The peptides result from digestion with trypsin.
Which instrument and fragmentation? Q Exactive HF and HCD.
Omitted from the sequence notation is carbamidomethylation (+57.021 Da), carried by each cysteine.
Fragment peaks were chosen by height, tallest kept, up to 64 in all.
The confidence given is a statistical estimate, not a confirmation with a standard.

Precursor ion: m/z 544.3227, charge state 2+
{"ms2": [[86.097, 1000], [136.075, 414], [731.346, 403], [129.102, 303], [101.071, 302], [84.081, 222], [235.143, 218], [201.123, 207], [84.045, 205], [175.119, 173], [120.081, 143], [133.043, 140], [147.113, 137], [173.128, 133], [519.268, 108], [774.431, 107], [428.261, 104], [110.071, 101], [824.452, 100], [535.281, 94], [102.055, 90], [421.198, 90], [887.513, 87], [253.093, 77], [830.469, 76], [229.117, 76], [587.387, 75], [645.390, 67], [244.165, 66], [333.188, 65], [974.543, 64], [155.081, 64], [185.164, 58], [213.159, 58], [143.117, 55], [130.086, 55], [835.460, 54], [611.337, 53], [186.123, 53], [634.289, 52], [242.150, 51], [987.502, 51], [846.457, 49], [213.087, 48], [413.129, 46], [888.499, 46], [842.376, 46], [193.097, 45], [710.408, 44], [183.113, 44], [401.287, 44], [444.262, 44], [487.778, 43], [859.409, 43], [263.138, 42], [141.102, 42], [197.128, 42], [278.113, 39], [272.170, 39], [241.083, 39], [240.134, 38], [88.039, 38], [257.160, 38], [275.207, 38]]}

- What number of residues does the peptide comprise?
  The peptide has 9 residues.

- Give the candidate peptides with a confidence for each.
  ISLEEQLKK - very high

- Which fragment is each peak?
  147.11 (y1), 275.21 (y2), 645.39 (y5), 774.43 (y6), 887.51 (y7), 444.26 (y7^2), 974.54 (y8), 487.78 (y8^2), 201.12 (b2), 129.10 (y1-H2O), 130.09 (y1-NH3), 183.11 (b2-H2O), 173.13 (a2), 84.05 (Imm-E-H2O), 84.08 (Imm-K-NH3), 86.10 (Imm-L/I), 101.07 (Imm-Q), 102.06 (Imm-E)

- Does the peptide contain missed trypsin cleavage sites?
  Count: 1. Location: after K8.

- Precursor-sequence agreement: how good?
  The calculated m/z is 544.3215, so the error is +2.2 ppm.